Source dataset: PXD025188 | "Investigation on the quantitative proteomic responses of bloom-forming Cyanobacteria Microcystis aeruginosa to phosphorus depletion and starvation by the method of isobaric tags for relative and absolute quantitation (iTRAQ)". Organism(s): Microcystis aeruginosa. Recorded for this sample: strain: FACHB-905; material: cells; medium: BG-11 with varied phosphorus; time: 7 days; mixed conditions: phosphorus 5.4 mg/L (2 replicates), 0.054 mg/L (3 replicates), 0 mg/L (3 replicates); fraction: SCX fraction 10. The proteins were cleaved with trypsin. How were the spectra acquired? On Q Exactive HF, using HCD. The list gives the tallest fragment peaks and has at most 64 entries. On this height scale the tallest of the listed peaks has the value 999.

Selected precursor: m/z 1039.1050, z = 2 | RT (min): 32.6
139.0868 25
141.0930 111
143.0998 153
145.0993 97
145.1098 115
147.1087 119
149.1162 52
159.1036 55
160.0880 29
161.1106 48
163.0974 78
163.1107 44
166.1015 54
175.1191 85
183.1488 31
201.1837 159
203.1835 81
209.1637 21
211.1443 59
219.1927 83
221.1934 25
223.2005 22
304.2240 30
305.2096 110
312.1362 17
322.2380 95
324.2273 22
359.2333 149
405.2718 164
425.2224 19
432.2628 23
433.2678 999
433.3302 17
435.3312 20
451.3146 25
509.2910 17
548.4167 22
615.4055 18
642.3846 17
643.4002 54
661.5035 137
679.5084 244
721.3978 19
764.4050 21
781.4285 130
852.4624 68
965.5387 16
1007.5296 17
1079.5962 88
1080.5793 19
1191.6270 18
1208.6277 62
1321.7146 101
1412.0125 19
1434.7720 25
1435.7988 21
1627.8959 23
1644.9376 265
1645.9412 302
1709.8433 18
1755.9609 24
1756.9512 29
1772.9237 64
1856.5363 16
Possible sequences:
- (itraq8)-QPIILENLAPGTHTLR (99%)
Chemical formula: C86[13C]7H157N26[15N]O26
Theoretical neutral mass: 2076.1998 Da
Error: -2.1 ppm
Matched intensity: 52%
Backbone bonds with an ion: 9 of 15
Measured neutral mass: 2076.195 Da
Order not shown by the fragments: P2-I3, P10-L15
Peak annotations:
| m/z | ion |
|---|---|
| 433.27 | b1 |
| 1645.94 | y15 13C |
| 1644.94 | y15 |
| 405.27 | a1 |
| 781.43 | y7 |
| 305.21 | intact tag |
| 1321.71 | y12 |
| 1079.60 | y10 |
| 175.12 | y1 |
| 852.46 | y8 |
| 1208.63 | y11 |
| 211.14 | internal PI |
| 643.40 | b3 |
| 183.15 | internal PI-CO |
| 1434.77 | y13 |
| 1627.90 | y15-NH3 |
| 324.23 | internal PII |
| 764.41 | y7-NH3 |
| 615.41 | a3 |
| 965.54 | y9 |